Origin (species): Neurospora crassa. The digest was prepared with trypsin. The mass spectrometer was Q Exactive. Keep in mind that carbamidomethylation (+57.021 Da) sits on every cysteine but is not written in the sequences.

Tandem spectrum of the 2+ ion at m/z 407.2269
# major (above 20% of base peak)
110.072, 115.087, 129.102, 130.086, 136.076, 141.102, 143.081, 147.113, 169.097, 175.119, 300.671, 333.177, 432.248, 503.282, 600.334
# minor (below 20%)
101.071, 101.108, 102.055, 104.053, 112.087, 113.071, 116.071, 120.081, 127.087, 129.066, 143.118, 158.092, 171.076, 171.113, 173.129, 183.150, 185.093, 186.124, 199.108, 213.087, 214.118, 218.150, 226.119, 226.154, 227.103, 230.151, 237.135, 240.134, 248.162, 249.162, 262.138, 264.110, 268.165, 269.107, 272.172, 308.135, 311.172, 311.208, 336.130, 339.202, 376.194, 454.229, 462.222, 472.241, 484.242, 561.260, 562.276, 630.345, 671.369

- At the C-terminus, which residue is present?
  Lysine, symbol K.

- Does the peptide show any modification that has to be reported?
  Negative.

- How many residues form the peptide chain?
  Length: 9 residues.

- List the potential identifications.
  1. AAAPAVADK: 0.99

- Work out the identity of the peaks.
  K immonium (101.108) | a2 (115.087) | y1-18 (129.102) | y1-17 (130.086) | b2 (143.081) | y1 (147.113) | a3 (186.124) | b3 (214.118) | AAP internal (240.134) | y2 (262.138) | PAV internal (268.165) | y6^2+ (300.671) | b4 (311.172) | y3 (333.177) | APAV internal (339.202) | y4 (432.248) | PAVAD internal (454.229) | y5 (503.282) | y6 (600.334) | y7 (671.369)